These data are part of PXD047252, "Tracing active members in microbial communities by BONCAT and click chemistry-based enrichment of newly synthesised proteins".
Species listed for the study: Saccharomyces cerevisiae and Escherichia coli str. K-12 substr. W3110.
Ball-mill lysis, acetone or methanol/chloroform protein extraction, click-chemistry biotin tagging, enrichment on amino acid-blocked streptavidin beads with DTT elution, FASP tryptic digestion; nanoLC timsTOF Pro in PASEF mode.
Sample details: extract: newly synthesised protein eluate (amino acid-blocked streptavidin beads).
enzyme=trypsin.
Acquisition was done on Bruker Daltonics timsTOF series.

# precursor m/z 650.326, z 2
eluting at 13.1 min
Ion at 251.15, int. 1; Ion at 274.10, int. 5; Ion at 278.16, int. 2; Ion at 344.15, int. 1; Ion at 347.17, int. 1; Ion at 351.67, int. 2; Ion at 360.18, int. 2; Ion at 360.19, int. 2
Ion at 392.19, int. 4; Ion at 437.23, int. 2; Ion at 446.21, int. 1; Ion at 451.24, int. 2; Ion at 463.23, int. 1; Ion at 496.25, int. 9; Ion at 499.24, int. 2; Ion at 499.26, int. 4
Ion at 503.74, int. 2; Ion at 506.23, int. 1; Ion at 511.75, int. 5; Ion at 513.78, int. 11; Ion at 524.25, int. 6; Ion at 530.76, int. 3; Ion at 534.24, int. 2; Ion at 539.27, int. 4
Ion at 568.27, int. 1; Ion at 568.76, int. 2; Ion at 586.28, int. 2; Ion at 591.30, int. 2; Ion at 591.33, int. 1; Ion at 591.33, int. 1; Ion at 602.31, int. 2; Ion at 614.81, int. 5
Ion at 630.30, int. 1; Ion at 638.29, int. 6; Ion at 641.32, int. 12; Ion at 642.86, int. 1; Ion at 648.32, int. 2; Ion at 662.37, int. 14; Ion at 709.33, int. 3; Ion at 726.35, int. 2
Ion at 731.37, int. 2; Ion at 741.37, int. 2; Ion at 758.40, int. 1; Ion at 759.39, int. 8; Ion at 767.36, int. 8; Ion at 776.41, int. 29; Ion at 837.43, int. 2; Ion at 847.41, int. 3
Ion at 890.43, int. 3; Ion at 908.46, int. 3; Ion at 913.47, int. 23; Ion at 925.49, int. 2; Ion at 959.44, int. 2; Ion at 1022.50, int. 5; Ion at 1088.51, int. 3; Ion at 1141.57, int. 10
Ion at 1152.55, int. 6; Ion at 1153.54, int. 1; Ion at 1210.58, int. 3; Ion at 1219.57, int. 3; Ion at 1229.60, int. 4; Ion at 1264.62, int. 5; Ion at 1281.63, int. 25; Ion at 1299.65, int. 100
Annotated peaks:
b3: 274.10
y2: 278.16
y3: 392.19
y4-NH3: 446.21
int HNAK: 451.24
y4: 463.23
a5: 496.25
b5-H2O: 506.23
b10++: 511.75
y9++: 513.78
b5: 524.25
b11-H2O++: 568.27
b11-NH3++: 568.76
y5: 591.33
y11++: 614.81
b6: 638.29
precursor-H2O++: 641.32
y6: 662.37
b7: 709.33
y7-NH3: 759.39
y7: 776.41
b8: 837.43
b9: 908.46
y8: 913.47
b10: 1022.50
y10: 1141.57
b11: 1153.54
y11-H2O: 1210.58
precursor: 1299.65
Candidates, best first: {"ASDLHNAKANMK": "99%"}
Molecular formula: C53H90N18O18S
Calculated monoisotopic mass: 1298.6401 Da
Matched intensity: 72%
Bond coverage: 11 of 11
Protein: Aspartate carbamoyltransferase catalytic subunit (pyrB, P0A788)
Position in protein: 252-263
Precursor neutral mass: 1298.637 Da